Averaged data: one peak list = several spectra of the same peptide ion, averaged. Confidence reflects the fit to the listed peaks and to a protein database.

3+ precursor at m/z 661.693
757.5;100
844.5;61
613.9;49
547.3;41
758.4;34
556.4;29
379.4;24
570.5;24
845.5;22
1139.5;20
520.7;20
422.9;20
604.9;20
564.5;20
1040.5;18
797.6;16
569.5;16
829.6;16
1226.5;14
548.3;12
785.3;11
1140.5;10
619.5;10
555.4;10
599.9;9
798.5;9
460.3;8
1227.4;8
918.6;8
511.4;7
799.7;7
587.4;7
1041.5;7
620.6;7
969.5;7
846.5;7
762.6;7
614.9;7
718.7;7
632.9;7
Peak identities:
y7²⁺	379.4
y8²⁺	422.9
y4	460.3
b10²⁺	520.7
y5	547.3
y5 isotope	548.3
b11²⁺	570.5
b12-H2O²⁺	604.9
b12²⁺	613.9
y7	757.5
y7 isotope	758.4
b15²⁺	762.6
y15²⁺	797.6
y8	844.5
y8 isotope	845.5
y18²⁺	918.6
b9	969.5
b10	1040.5
b10 isotope	1041.5
b11	1139.5
b11 isotope	1140.5
b12	1226.5
b12 isotope	1227.4
Putative IDs:
1. FGNAVTHLEAVSPLSTLAR (confidence 90%)
PTMs: none; Molecular formula: C88H143N25O27; Intensity explained: 75%; Taxon: Escherichia coli

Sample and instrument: The origin of the sample is Escherichia coli. The technique used to fragment the peptides was CID. Low-resolution MS/MS; allow 0.5 m/z on fragment masses.